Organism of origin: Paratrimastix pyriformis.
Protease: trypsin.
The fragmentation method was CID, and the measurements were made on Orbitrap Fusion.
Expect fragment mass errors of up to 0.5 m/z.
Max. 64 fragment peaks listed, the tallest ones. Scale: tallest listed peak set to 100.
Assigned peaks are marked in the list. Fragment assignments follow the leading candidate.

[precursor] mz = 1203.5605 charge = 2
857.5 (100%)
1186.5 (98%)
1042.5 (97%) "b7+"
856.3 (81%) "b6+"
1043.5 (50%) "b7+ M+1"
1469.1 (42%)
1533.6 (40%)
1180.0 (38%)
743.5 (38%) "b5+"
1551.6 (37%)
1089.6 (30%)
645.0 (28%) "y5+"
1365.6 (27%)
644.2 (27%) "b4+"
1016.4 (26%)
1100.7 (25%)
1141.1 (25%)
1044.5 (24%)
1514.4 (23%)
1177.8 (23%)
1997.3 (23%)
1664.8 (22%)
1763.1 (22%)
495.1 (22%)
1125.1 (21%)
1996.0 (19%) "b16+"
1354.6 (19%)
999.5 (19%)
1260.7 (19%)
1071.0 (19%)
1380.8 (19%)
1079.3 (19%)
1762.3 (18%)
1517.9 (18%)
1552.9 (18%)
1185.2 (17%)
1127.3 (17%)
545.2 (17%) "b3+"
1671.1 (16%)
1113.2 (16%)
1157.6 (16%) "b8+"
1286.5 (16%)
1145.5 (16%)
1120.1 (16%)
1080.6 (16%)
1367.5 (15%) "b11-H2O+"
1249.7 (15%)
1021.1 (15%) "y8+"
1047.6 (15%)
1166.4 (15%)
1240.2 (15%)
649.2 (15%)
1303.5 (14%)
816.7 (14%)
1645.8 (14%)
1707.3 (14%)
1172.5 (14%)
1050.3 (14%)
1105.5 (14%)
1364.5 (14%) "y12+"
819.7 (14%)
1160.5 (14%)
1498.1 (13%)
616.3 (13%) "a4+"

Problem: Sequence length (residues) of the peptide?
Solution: The peptide has 19 residues.

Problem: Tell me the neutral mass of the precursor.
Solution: By the relation M = (m/z − 1.00728) × 2, M is 2405.106 Da.

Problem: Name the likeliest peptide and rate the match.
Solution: [TMT6plex]-EADVVIWDGGNNDFSFYQT [very strong, 99%]

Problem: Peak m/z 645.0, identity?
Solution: The peak at m/z 645.0 comes from y5+, that is, the last 5 residues (SFYQT), charge 1+.

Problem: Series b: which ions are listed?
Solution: b3, b4, b5, b6, b7, b8 and b16.